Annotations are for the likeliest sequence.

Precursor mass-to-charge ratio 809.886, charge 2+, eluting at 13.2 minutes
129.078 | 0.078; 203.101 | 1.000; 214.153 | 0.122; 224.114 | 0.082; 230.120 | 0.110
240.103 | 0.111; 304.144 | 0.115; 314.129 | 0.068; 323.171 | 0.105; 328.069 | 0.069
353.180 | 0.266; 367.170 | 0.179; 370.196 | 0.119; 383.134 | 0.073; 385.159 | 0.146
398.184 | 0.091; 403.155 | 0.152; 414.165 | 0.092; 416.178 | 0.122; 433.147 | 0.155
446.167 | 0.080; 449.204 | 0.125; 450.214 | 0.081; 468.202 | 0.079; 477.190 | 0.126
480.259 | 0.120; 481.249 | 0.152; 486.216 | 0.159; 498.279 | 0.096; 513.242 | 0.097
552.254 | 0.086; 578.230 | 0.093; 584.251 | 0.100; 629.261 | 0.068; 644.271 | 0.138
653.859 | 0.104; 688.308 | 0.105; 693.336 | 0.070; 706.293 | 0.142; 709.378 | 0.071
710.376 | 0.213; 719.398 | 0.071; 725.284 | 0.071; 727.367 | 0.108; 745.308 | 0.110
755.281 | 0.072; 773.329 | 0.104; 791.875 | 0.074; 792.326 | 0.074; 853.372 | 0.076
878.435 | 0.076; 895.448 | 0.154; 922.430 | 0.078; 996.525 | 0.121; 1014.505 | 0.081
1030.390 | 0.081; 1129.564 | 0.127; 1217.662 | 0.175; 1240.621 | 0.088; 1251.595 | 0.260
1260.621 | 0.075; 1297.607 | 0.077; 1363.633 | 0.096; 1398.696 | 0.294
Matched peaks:
y2	203.101
y3	304.144
y7	706.293
b3	370.196
b4	498.279
b6	727.367
b8	1014.505
b9	1129.564
b3-NH3	353.180
b4-H2O	480.259
b4-NH3	481.249
b6-H2O	709.378
b7-H2O	895.448
b8-H2O	996.525
b11-H2O	1297.607
a2	214.153
WTD internal	403.155
Sequences that fit:
1. QIQQQTWTDEGTPS, confident
PTMs: none; Formula: C68H103N19O27; Calculated mass: 1617.7271 Da; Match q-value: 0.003; Species: Homo sapiens; Observed mass: 1617.757 Da

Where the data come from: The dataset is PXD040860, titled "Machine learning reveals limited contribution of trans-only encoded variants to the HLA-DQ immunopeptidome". The origin of the sample is Homo sapiens. The sample: run type: fraction series; strain: IHW09061; material: HLA-homozygous B lymphoblastoid cells; medium: RPMI with 15% fetal bovine serum and sodium pyruvate; extract: HLA-DQ-bound peptides (SPVL3 antibody affinity eluate); fraction: RP-HPLC fraction 18. Which protease was used? None; the peptides were measured undigested. Instrument | TripleTOF 5600.